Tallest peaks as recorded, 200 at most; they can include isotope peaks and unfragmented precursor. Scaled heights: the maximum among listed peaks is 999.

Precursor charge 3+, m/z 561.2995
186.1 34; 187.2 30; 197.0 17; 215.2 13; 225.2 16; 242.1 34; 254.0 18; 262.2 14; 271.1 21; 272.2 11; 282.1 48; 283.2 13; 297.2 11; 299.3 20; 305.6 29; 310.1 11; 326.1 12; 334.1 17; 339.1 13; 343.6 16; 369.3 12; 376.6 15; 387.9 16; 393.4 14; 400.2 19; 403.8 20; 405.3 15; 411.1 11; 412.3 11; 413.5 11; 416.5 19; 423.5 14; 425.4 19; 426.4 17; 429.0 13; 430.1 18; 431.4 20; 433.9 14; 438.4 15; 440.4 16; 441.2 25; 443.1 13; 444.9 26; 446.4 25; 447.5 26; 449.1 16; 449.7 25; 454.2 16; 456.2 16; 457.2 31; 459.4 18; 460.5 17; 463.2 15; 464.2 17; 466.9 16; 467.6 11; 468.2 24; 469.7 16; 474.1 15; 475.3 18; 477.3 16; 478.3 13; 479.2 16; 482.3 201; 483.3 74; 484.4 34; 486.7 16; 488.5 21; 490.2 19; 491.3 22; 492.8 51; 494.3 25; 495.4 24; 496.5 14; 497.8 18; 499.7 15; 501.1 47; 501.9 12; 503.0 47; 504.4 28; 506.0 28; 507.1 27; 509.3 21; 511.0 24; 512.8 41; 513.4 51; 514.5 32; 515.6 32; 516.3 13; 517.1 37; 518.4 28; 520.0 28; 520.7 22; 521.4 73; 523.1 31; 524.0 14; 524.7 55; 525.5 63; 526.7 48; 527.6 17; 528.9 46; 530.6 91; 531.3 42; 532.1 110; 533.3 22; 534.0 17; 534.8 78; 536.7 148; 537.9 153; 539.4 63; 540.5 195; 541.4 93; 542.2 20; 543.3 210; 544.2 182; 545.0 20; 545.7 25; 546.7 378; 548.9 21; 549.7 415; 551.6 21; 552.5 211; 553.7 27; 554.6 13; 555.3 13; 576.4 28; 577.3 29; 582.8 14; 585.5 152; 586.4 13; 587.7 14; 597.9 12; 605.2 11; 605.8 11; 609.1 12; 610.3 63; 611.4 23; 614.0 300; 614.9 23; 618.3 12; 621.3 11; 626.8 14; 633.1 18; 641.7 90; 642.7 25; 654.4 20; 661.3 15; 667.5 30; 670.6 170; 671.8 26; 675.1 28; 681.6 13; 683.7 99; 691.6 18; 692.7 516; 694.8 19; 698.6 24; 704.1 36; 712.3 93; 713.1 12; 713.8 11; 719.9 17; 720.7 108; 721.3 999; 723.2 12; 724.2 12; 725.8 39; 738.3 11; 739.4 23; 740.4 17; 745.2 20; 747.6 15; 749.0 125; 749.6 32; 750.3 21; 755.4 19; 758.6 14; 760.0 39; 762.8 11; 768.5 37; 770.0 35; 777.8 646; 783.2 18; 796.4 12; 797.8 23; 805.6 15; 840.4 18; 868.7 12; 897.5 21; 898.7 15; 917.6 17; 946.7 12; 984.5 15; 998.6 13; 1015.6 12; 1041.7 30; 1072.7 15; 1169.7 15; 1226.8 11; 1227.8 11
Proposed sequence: K(+57.02)ITIGQGSTEKGYSR (0.25) / (+57.02)-KITIGQGSTEKGYSR (0.25) / KITIGQGSTE(+57.02)KGYSR (0.20)
The fragments leave the site open.
Measured neutral mass: 1680.877 Da
Labelled peaks under the best match:
721.3	y6-H2O
692.7	y13²⁺
552.5	b5-H2O
482.3	y4
585.5	y11²⁺
536.7	b10²⁺
749.0	y14²⁺
683.7	y13-H2O²⁺ or y13-NH3²⁺
641.7	y12²⁺
483.3	y4 M+1
610.3	y5
513.4	b4
492.8	y9²⁺
739.4	y6
611.4	y5 M+1
299.3	b2

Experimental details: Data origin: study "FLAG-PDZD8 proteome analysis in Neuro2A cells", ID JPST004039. The analysed material came from Mus musculus. Conditions of this sample: strain: Neuro2A; material: cells; extract: anti-FLAG immunoprecipitate. Enzyme used for proteolysis: trypsin. Mass spectrometer: LTQ Orbitrap. Fragment masses are of low resolution, good to about 0.5 m/z.